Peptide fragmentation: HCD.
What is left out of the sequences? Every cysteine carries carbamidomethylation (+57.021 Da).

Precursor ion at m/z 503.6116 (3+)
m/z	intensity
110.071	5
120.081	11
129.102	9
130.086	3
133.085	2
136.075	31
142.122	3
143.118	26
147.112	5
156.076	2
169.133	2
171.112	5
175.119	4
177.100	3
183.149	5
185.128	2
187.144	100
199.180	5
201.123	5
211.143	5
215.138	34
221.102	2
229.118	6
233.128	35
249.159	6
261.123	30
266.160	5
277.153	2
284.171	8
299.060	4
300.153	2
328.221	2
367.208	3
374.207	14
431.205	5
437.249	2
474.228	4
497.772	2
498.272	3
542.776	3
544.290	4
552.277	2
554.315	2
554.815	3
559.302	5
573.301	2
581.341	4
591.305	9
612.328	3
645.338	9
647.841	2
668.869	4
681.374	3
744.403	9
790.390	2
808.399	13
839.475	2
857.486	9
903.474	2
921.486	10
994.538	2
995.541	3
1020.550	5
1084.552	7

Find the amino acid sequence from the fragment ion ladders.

The precursor ion at m/z 503.6116 carries charge 3+, so its neutral mass is 1507.813 Da.

With water plus a proton (19.018) as the starting point, the y ladder from the C-terminus reads:
y1 147.112: +128.094 = K
y2 284.171: +137.059 = H
y3 431.205: +147.034 = M(+15.99)
y4 544.290: +113.085 = L/I
y5 645.338: +101.048 = T
y6 808.399: +163.061 = Y
y7 921.486: +113.087 = L/I
y8 1084.552: +163.066 = Y
MH+ minus the last y ion: 424.27 = a gap of unknown composition

b series, reading in from the N-terminus, initial value a proton (1.007):
b2 215.138: +214.131 = a gap consistent with L/I + T
b3 328.221: +113.083 = L/I

Joining the ladders at b 328.221 and y 1084.552: 97.05 = P

Putting the steps together: [214.131]LPYLYTLM[Oxidation]HK. This is not a full sequence. L stands for leucine or isoleucine, which have the same mass.

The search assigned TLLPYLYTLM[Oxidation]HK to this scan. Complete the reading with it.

- TL: calculated 214.132, observed 214.131
Calculated mass 1507.811 Da; observed 1507.813 Da.

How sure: 99%
Fragment ions:
110.071 → Imm-H
129.102 → y1-H2O
130.086 → y1-NH3
136.075 → Imm-Y
147.112 → y1
183.149 → internal LP-CO
187.144 → a2
211.143 → internal LP
215.138 → b2
233.128 → internal PY-CO
249.159 → internal YL-CO
261.123 → internal PY
266.160 → y2-H2O
277.153 → internal YL
284.171 → y2
328.221 → b3
367.208 → y3-CH4SO
374.207 → internal LPY
431.205 → y3
542.776 → y8 2+
544.290 → y4
559.302 → y9-CH4SO 2+
581.341 → y5-CH4SO
591.305 → y9 2+
645.338 → y5
647.841 → y10 2+
744.403 → y6-CH4SO
790.390 → y6-H2O
808.399 → y6
857.486 → y7-CH4SO
903.474 → y7-H2O
921.486 → y7
1020.550 → y8-CH4SO
1084.552 → y8